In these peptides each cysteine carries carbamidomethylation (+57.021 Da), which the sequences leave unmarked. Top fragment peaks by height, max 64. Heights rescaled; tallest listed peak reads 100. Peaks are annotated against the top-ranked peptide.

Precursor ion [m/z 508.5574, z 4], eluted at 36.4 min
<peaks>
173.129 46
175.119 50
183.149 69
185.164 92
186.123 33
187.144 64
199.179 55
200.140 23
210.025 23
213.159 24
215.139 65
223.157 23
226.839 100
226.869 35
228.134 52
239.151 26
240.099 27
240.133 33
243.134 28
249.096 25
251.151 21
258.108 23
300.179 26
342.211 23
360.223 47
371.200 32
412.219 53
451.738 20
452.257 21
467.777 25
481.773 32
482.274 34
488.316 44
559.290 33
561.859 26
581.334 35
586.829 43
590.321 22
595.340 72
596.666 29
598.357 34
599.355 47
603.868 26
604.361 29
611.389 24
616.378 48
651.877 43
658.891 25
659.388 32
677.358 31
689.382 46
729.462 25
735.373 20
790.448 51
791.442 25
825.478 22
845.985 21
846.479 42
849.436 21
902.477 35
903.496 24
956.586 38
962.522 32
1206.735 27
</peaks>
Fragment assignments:
* 360.223 = y3
* 488.316 = y4
* 616.378 = y5
* 729.462 = y6
* 956.586 = y8
* 1206.735 = y10
* 603.868 = y10(2+)
* 845.985 = y14(2+)
* 598.357 = b5
* 825.478 = b7
* 481.773 = b8(2+)
* 595.340 = b10(2+)
* 651.877 = b11(2+)
* 342.211 = y3-H2O
* 599.355 = y5-NH3
* 300.179 = y5-NH3(2+)
* 659.388 = y11-NH3(2+)
* 581.334 = b5-NH3
* 586.829 = b10-NH3(2+)
* 371.200 = internal-QKN
* 482.274 = b8(2+) 13C
* 846.479 = y14(2+) 13C
Interpretation: KVIEQVQHINLLQKNVK
Conf.: very high, 99%
Also possible: n/a
Modifications: none
Formula: C91H159N27O25
Matched intensity: 34%
Bonds covered: 10 of 16
Protein: Fibrinogen alpha chain (FGA, A0A3Q2HTG2)
Protein positions: 141-157
Species: Equus caballus
Observed mass: 2030.200 Da
Order not shown by the fragments: K1-I3, E4-Q5, V6-Q7, N15-K17

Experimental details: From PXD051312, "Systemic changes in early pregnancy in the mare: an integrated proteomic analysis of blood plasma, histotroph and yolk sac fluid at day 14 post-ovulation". Taxonomy: Equus caballus. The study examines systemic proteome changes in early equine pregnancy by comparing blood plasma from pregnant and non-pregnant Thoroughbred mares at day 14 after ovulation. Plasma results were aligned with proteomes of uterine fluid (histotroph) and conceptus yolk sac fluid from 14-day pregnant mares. Recorded for this sample: health: non-pregnant; time: day 14 post-ovulation. The digest was prepared with trypsin. Fragmentation was carried out by HCD.